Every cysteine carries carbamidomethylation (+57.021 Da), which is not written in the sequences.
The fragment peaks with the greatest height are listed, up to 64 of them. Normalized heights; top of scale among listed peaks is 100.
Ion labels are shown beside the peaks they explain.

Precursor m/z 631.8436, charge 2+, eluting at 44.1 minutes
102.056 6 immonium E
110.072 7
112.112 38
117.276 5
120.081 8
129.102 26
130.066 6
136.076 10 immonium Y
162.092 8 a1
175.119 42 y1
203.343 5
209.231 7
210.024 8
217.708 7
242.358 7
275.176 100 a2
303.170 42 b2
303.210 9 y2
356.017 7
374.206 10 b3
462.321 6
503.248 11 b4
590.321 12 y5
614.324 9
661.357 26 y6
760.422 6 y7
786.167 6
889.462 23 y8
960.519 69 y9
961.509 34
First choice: [Delta:H(2)C(2)]-YLAEVATGEKR
How sure: more likely than not
Lower-ranked matches: none in contention
Observed mass: 1261.673 Da

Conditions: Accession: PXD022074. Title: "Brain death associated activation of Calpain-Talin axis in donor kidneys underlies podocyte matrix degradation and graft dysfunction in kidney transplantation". Species: Homo sapiens. Proteins were digested with trypsin. MS instrument: Q Exactive HF.